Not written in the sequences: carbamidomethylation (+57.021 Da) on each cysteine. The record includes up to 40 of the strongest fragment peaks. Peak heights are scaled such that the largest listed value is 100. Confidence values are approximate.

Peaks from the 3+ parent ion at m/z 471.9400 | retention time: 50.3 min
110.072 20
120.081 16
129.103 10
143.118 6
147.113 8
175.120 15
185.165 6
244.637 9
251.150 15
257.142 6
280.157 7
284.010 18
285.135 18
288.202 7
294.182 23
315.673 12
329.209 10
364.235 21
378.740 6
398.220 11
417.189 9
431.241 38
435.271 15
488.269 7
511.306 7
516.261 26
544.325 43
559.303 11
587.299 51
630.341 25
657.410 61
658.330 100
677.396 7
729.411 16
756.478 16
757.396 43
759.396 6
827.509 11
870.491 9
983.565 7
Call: MREVAAVLLHFK 0.99
Modified residues: none
Calculated monoisotopic mass: 1412.7962 Da
Cleavages seen: 9 of 11
From protein: Exocyst complex component 5 (EXOC5, O00471)
Protein positions: 212-223
Organism: Homo sapiens
Precursor neutral mass: 1412.798 Da
Residues the ladder does not order: M1-E3
Annotation:
imm H 110.072
imm F 120.081
y1-18 129.103
y1 147.113
int(LH) 251.150
int(HF-28) 257.142
int(HF) 285.135
y2 294.182
y5(2+) 329.209
int(LLH) 364.235
y6(2+) 378.740
int(LHF) 398.220
b3 417.189
y3 431.241
a4 488.269
int(LLHF) 511.306
b4 516.261
y4 544.325
a5 559.303
b5 587.299
a6 630.341
y5 657.410
b6 658.330
a7 729.411
y6 756.478
b7 757.396
y7 827.509
b8 870.491
b9 983.565

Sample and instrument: The sample originates from Homo sapiens. Proteolysis was carried out with trypsin. Tandem mass spectra were obtained by HCD.